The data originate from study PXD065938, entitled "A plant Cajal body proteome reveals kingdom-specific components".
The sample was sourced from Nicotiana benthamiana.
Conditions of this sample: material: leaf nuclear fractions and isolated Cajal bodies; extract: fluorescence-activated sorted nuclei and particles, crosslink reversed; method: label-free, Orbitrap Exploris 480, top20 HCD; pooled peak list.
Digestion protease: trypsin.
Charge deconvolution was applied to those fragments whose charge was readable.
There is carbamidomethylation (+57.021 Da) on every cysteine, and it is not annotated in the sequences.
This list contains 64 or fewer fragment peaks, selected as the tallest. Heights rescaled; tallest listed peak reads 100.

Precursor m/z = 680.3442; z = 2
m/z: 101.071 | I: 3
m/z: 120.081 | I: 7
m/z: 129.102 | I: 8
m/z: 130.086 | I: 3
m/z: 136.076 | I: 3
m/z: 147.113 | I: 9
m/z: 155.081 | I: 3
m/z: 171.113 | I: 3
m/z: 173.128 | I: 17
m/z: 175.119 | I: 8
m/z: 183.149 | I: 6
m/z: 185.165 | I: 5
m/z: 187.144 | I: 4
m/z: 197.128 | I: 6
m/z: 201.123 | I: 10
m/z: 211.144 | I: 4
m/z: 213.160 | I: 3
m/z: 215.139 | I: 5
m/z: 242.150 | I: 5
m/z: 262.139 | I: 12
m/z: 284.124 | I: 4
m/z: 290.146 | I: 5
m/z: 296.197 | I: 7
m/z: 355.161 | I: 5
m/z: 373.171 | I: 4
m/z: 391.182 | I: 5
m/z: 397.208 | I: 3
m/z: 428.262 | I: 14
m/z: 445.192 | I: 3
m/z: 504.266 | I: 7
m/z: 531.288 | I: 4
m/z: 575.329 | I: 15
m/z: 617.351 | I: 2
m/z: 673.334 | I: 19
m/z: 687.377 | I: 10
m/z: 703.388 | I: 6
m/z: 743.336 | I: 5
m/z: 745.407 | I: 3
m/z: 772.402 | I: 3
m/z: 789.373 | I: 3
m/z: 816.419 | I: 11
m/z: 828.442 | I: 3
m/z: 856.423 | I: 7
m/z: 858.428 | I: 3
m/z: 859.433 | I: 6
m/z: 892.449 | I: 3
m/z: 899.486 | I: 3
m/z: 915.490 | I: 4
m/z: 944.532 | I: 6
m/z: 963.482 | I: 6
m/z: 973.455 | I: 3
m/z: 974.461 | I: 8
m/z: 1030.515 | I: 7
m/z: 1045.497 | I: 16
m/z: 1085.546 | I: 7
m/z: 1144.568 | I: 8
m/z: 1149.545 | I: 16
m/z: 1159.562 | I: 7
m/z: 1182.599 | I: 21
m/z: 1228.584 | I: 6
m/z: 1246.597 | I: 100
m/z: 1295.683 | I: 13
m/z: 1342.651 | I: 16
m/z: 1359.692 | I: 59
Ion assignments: 1246.597 -> y11, 1182.599 -> y11-CH4SO, 1149.545 -> y10, 262.139 -> y2, 147.113 -> y1, 129.102 -> y1-H2O, 1085.546 -> y10-CH4SO, 504.266 -> y4, 856.423 -> b8, 183.149 -> a2, 963.482 -> y8, 1228.584 -> y11-H2O, 391.182 -> y3, 743.336 -> b7, 355.161 -> internal PGEA, 373.171 -> y3-H2O, 284.124 -> internal PGE, 211.144 -> b2, 892.449 -> y7, 745.407 -> y6, 828.442 -> y7-CH4SO, 899.486 -> y8-CH4SO, 130.086 -> y1-NH3, 397.208 -> b4, 101.071 -> Q immonium, 617.351 -> y5
Assignment: LPGEAM[Oxidation]QILEDK
Certainty: 99%
PTMs: oxidation on M6
Elemental formula: C58H98N14O21S
Calculated monoisotopic mass: 1358.6752 Da
Bonds covered: 10 of 11
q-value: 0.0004
Precursor neutral mass: 1358.674 Da
Order not shown by the fragments: G3-E4